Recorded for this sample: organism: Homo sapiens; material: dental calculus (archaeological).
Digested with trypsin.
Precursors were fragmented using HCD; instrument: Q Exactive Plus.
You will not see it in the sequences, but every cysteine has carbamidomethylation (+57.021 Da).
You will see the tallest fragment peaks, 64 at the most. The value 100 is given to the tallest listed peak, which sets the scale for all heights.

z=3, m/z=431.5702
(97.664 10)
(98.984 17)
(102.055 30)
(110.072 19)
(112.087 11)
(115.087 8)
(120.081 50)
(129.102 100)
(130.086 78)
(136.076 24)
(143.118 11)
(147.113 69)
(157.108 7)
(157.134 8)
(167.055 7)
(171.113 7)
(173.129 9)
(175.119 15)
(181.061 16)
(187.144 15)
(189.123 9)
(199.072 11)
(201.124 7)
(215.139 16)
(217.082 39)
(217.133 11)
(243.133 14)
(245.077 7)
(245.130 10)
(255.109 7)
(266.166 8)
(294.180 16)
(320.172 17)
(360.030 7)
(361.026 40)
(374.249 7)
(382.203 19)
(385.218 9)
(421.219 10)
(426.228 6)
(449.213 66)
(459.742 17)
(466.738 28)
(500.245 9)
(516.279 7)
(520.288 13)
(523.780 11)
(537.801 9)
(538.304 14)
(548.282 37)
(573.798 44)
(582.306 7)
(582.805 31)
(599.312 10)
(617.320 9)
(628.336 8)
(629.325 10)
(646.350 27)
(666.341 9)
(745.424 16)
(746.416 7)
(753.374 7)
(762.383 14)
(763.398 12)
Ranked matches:
- RYEVVDRLDK, secure, 99%
Modifications: none; Theoretical neutral mass: 1291.6884 Da; Mass error: +0.2 ppm; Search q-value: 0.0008; Precursor neutral mass: 1291.689 Da
What each peak is:
| m/z | ion |
|---|---|
| 102.055 | Imm-E |
| 112.087 | Imm-R-NH3 |
| 129.102 | y1-H2O |
| 130.086 | y1-NH3 |
| 136.076 | Imm-Y |
| 147.113 | y1 |
| 266.166 | y4²⁺ |
| 320.172 | b2 |
| 385.218 | int(DRL) |
| 421.219 | a3 |
| 449.213 | b3 |
| 459.742 | b7²⁺ |
| 500.245 | int(DRLD) |
| 516.279 | b8²⁺ |
| 520.288 | a4 |
| 548.282 | b4 |
| 573.798 | b9²⁺ |
| 628.336 | y5-H2O |
| 629.325 | y5-NH3 |
| 646.350 | y5 |
| 745.424 | y6 |
| 762.383 | b6 |